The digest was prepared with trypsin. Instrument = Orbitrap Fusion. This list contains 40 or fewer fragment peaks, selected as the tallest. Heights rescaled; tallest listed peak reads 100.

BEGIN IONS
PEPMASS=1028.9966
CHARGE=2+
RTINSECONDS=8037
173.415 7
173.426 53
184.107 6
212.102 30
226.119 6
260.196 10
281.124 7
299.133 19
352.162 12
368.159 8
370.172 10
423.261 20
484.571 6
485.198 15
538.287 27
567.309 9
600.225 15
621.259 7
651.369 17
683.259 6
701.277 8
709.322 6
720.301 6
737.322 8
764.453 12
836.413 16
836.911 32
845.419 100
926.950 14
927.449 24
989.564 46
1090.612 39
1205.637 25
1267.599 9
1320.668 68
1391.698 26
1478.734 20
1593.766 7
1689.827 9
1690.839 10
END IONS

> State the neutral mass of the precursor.
It is 2055.979 Da, since (m/z − 1.00728) × 2 gives that value.

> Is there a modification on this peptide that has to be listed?
Yes, the peptide has deamidation on N8.

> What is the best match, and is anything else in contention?
FGYPNSAN(+0.98)DTPQLLDYLK
Reliability: firm

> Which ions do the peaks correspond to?
184.11: int. PN-CO, 212.10: int. PN, 226.12: int. PQ, 260.20: y2, 281.12: int. PNS-H2O, 299.13: int. PNS, 368.16: b3, 370.17: int. PNSA, 423.26: y3, 485.20: int. PNSAN(+0.98), 538.29: y4, 567.31: int. PQLLD, 600.23: int. PNSAN(+0.98)D, 651.37: y5, 720.30: b7-NH3, 737.32: b7, 764.45: y6, 836.41: y15-H2O^2, 836.91: y15-NH3^2, 845.42: y15^2, 926.95: y16^2, 927.45: y16^2 M+1, 989.56: y8, 1090.61: y9, 1205.64: y10, 1320.67: y11, 1391.70: y12, 1478.73: y13, 1689.83: y15, 1690.84: y15 M+1

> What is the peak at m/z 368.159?
The peak at m/z 368.159 belongs to b3, i.e. the first 3 residues (FGY), charge 1+.